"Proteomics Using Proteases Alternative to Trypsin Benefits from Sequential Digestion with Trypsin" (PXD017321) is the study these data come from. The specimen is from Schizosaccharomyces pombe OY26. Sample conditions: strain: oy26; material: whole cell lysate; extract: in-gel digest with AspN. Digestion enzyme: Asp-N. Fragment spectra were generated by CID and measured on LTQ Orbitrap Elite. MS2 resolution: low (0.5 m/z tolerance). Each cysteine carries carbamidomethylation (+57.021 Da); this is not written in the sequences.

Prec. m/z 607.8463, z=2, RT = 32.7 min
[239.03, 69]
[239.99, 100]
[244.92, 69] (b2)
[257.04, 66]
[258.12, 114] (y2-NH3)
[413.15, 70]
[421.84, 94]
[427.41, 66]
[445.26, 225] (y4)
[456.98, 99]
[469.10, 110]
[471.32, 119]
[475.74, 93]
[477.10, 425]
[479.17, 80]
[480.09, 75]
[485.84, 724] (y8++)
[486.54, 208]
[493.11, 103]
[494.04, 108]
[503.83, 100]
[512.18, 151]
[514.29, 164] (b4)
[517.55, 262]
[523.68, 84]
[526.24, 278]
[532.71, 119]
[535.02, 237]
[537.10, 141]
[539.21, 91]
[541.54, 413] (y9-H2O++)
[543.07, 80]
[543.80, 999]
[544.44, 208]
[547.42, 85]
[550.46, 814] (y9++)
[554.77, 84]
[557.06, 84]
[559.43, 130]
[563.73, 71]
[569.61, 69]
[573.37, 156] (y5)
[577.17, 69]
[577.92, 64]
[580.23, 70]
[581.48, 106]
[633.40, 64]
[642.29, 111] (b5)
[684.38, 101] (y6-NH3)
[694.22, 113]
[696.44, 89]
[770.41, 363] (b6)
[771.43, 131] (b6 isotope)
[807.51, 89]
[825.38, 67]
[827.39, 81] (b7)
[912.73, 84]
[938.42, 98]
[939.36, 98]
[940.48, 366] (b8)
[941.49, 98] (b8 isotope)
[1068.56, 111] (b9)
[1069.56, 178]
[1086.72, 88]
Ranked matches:
1) DELRQKGLQK, 99%
Error: +0.1 ppm | Matched intensity: 39% | Bonds covered: 8 of 9 | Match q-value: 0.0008 | Measured neutral mass: 1213.678 Da | Peptide ends: one end was not made by the enzyme